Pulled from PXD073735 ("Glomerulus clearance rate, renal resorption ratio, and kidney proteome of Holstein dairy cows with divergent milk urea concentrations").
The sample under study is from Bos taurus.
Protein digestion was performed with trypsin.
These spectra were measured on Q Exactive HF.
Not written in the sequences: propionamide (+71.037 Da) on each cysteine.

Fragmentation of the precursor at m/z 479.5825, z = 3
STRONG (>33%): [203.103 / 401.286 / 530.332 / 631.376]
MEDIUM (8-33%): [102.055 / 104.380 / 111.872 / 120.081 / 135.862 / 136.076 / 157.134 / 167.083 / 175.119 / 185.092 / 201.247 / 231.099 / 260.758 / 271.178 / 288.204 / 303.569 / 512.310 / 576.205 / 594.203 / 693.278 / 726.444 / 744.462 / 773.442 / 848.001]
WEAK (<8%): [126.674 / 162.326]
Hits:
  TEM(ox)SEVLTEILR [very strong]
Modified residues: oxidation on M3
Formula: C60H105N15O23S
Precursor error: +2.0 ppm
Bond coverage: 8 of 11
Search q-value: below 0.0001
Measured neutral mass: 1435.726 Da
Peak identities:
m/z 102.055: E immonium
m/z 175.119: y1
m/z 203.103: a2
m/z 231.099: b2
m/z 271.178: y2-17
m/z 288.204: y2
m/z 401.286: y3
m/z 512.310: y4-18
m/z 530.332: y4
m/z 576.205: b5-18
m/z 594.203: b5
m/z 631.376: y5
m/z 693.278: b6
m/z 726.444: y6-18
m/z 744.462: y6